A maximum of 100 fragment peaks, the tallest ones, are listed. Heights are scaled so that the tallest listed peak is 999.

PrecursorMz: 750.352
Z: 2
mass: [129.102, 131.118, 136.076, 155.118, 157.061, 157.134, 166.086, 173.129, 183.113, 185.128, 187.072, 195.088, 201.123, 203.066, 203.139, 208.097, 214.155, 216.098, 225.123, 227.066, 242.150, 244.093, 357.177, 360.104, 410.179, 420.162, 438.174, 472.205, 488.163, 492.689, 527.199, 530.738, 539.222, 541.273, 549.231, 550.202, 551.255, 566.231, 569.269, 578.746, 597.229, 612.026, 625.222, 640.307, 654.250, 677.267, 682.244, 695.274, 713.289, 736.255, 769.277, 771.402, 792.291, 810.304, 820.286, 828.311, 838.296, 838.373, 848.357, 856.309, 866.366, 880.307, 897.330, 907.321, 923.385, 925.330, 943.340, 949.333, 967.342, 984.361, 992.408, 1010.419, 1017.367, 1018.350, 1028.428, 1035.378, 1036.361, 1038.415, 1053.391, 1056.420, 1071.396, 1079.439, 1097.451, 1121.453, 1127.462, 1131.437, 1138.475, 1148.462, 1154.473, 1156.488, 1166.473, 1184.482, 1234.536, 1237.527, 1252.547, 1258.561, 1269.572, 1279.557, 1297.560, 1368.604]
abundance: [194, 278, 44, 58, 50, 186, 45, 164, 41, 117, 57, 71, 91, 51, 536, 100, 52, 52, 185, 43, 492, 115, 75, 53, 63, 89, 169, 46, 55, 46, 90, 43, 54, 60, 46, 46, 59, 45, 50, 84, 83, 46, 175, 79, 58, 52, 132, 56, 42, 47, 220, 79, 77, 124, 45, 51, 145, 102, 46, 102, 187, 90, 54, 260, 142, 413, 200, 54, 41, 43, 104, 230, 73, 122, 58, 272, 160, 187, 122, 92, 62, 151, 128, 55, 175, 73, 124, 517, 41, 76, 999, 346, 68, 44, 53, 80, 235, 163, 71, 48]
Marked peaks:
y2 +AL	203.14
y8	771.40
y12	1258.56
b2 +LQ	242.15
b3 +D	357.18
b4 +D	472.21
b7 +EQH	866.37
b8 +G	923.39
b9 +S	1010.42
b10 +S	1097.45
b10++	549.23
b11 +S	1184.48
b12 +I	1297.56
b13 +A	1368.60
y2-H2O	185.13
b2-NH3	225.12
b7-H2O	848.36
b9-H2O	992.41
b10-H2O	1079.44
b11-H2O	1166.47
b12-H2O	1279.56
a2	214.16
a7	838.37
a11	1156.49
a12	1269.57
internal-DDE	360.10
internal-QHGS	410.18
internal-QDDE	488.16
Best hit: LQDDEQHGSSSIAL
Match confidence: firm
PTMs: none; Elemental formula: C61H98N18O26; Intensity explained: 40%; Cleavages seen: 11 of 13; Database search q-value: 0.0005; Source protein: Putative syntaxin-5 (syx-5, Q20797); Precursor neutral mass: 1498.689 Da; Residues the ladder does not order: L1-Q2, E5-Q6

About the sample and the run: Taxonomy: Caenorhabditis elegans. Conditions of this sample: strain: syp-4::ha(ie29); gfp::cosa-1(meIs8); genotype: HA-tagged SYP-4, GFP-tagged COSA-1; material: meiotic nuclei from germline; time: young adult (48 hours after L1); medium: peptone-enriched nematode growth medium with E. coli OP50; treatment: bait: anti-HA antibody (SYP-4::HA); extract: anti-HA immunoprecipitation, in-gel digestion. Protease used: chymotrypsin.